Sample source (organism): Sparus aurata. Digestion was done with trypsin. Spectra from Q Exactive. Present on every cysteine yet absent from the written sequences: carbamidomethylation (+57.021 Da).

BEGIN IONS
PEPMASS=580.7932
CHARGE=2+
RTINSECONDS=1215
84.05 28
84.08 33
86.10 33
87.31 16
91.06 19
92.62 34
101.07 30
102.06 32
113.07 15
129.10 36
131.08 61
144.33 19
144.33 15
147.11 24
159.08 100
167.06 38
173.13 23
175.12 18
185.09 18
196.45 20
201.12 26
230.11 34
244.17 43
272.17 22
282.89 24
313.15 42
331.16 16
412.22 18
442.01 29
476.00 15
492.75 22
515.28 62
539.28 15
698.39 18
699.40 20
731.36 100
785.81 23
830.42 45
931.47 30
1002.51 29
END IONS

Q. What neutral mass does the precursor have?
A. M = (m/z − 1.00728) × 2 = 1159.572 Da.

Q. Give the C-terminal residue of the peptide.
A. K, lysine.

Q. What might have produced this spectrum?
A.
- SAATVSEPSSPK, probability 99%

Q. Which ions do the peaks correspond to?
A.
m/z 84.05: immonium E-H2O
m/z 84.08: immonium K-NH3
m/z 102.06: immonium E
m/z 129.10: y1-H2O
m/z 131.08: a2
m/z 147.11: y1
m/z 159.08: b2
m/z 173.13: TV-CO internal
m/z 185.09: PS internal
m/z 201.12: TV internal
m/z 230.11: b3
m/z 244.17: y2
m/z 313.15: b4-H2O
m/z 331.16: b4
m/z 412.22: b5-H2O
m/z 492.75: y10-H2O++
m/z 515.28: y5
m/z 731.36: y7
m/z 830.42: y8
m/z 931.47: y9
m/z 1002.51: y10